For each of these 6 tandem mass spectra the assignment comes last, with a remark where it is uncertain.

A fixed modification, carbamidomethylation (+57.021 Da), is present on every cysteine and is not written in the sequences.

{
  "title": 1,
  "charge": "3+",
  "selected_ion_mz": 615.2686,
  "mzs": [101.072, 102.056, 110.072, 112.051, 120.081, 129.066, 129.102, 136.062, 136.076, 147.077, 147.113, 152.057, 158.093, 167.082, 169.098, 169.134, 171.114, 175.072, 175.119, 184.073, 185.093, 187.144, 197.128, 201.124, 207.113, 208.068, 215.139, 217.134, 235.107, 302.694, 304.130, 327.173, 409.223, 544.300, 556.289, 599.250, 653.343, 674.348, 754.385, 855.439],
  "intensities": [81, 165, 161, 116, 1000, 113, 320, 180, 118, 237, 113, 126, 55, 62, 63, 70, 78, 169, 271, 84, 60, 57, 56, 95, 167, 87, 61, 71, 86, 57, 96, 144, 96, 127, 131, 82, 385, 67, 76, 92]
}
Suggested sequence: SSFSSDLS[Phospho]PTTPFSFR at M+1 (confidence 0.80)
Observed mass: 1842.784 Da (M+1 peak)
Annotation: 120.08 (Imm-F); 147.08 (a2+); 158.09 (y1-NH3+); 175.07 (b2+); 175.12 (y1+); 207.11 (internal SF-CO); 235.11 (internal SF); 304.13 (b3-H2O+); 327.17 (y5++); 409.22 (y3+); 556.29 (y4+); 653.34 (y5+); 754.39 (y6+); 855.44 (y7+)

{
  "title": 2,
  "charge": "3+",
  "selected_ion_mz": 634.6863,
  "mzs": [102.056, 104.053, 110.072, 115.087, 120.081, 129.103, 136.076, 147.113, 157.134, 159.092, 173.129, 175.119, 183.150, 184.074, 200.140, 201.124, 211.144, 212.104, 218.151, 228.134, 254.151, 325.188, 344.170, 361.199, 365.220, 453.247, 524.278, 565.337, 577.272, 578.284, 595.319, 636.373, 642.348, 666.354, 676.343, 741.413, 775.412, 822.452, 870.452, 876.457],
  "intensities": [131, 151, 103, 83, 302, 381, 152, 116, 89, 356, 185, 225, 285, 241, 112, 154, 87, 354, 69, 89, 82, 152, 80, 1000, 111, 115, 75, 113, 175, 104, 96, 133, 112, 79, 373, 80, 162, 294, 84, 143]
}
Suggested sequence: AAKIE[Methyl]DVEPIWASLFAK (confidence 0.60) / AAKIED[Methyl]VEPIWASLFAK (confidence 0.25)
Positional isomers that this scan does not fully resolve.
Observed mass: 1901.037 Da
Annotation, assuming the first: 102.06 (Imm-E); 115.09 (a2+); 120.08 (Imm-F); 129.10 (y1-H2O+); 147.11 (y1+); 159.09 (Imm-W); 200.14 (y2-H2O+); 201.12 (y2-NH3+); 218.15 (y2+); 254.15 (b3-NH3+); 365.22 (y3+); 565.34 (y5+); 636.37 (y6+); 642.35 (b6+); 741.41 (b7+); 822.45 (y7+); 870.45 (b8+)

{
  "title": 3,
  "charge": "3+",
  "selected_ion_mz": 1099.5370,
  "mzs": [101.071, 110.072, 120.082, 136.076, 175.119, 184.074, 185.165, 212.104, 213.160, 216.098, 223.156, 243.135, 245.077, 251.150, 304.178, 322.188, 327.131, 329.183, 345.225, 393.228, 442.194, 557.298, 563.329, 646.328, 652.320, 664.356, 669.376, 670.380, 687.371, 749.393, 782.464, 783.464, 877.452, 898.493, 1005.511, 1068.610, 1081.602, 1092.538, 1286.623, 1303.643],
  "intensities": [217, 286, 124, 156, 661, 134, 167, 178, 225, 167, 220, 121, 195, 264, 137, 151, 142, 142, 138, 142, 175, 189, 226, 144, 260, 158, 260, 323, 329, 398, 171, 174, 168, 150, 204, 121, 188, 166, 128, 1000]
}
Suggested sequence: VLESQLIDITGM[Oxidation]DACSLQPNSGAQGEFAGLR at M+3 (confidence 0.90)
Chemical formula: C138H225N39O50S2
Observed mass: 3295.589 Da (M+3 peak)
Annotation: 101.07 (Imm-Q); 120.08 (Imm-F); 175.12 (y1+); 185.17 (a2+); 212.10 (internal PN); 213.16 (b2+); 216.10 (internal SQ); 243.14 (internal LE); 329.18 (internal SQL); 345.23 (y3+); 557.30 (b5+); 563.33 (y5+); 652.32 (y13++); 670.38 (b6+); 749.39 (y7+); 783.46 (b7+); 877.45 (y8+); 898.49 (b8+); 1005.51 (y10+); 1092.54 (y11+); 1286.62 (y13-NH3+); 1303.64 (y13+)

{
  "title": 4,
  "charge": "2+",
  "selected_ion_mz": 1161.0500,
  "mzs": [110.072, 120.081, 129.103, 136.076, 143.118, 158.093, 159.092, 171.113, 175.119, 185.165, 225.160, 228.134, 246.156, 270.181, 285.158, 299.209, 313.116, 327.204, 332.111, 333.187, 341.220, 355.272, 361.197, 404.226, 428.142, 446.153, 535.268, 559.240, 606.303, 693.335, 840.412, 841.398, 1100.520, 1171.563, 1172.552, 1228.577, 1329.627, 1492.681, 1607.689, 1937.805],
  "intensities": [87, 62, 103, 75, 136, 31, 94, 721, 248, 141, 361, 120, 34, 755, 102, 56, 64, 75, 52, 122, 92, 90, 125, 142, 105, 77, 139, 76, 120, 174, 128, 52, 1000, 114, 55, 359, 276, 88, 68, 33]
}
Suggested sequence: VAVIGGSEDYTGAPYFSAMASAR at M+1 (confidence 0.99)
Chemical formula: C102H154N26O34S
Observed mass: 2320.085 Da (M+1 peak)
Annotation: 120.08 (Imm-F); 136.08 (Imm-Y); 143.12 (a2+); 158.09 (y1-NH3+); 171.11 (b2+); 175.12 (y1+); 228.13 (internal IGG); 246.16 (y2+); 270.18 (b3+); 327.20 (internal VIGG); 332.11 (internal SED); 333.19 (y3+); 341.22 (internal AVIG); 404.23 (y4+); 535.27 (y5+); 606.30 (y6+); 693.34 (y7+); 1100.52 (y10+); 1171.56 (y11+); 1228.58 (y12+); 1329.63 (y13+); 1492.68 (y14+)

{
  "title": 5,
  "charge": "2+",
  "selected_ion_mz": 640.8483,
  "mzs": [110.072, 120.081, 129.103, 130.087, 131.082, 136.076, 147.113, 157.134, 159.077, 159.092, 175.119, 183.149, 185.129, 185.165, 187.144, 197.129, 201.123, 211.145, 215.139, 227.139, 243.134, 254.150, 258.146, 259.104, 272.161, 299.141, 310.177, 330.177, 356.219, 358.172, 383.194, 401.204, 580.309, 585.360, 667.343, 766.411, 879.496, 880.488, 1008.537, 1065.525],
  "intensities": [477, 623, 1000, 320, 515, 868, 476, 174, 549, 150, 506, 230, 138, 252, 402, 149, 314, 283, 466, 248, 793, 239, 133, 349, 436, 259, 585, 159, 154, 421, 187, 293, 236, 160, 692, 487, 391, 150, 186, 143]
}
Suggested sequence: SALELVSGNVYK at M+1 (confidence 0.99)
Chemical formula: C57H94N14O19
Observed mass: 1279.682 Da (M+1 peak)
Annotation: 129.10 (y1-H2O+); 130.09 (y1-NH3+); 131.08 (a2+); 136.08 (Imm-Y); 147.11 (y1+); 157.13 (internal AL-CO); 159.08 (b2+); 185.13 (internal AL); 215.14 (internal LE-CO); 243.13 (internal LE); 254.15 (b3-H2O+); 259.10 (internal SGN); 272.16 (b3+); 310.18 (y2+); 356.22 (internal LEL); 358.17 (internal VSGN); 383.19 (b4-H2O+); 401.20 (b4+); 580.31 (y5+); 667.34 (y6+); 766.41 (y7+); 879.50 (y8+); 1008.54 (y9+)

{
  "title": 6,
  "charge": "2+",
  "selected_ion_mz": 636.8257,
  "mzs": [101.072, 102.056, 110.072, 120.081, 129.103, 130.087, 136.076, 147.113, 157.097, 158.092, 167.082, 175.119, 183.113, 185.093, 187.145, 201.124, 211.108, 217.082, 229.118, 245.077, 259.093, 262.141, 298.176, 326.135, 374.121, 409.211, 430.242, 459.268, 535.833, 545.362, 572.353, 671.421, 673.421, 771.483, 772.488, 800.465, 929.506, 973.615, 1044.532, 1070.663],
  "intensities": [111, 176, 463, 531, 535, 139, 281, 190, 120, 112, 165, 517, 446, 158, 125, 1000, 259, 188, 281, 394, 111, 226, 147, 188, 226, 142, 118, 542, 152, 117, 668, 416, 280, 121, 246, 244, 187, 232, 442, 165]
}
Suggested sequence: EVDEEVLGNLR (confidence 0.99)
Chemical formula: C53H89N15O21
Observed mass: 1271.637 Da
Annotation: 102.06 (a1+); 158.09 (y1-NH3+); 175.12 (y1+); 201.12 (a2+); 211.11 (b2-H2O+); 217.08 (internal DE-CO); 229.12 (b2+); 245.08 (internal DE); 259.09 (internal EE); 326.14 (b3-H2O+); 374.12 (internal DEE); 459.27 (y4+); 572.35 (y5+); 671.42 (y6+); 800.47 (y7+); 929.51 (y8+); 1044.53 (y9+)

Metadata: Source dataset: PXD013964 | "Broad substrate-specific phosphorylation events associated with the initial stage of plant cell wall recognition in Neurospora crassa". Species: Neurospora crassa. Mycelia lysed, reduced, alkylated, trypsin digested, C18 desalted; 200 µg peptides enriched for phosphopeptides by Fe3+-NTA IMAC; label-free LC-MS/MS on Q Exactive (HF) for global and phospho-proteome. Protein cleavage by trypsin.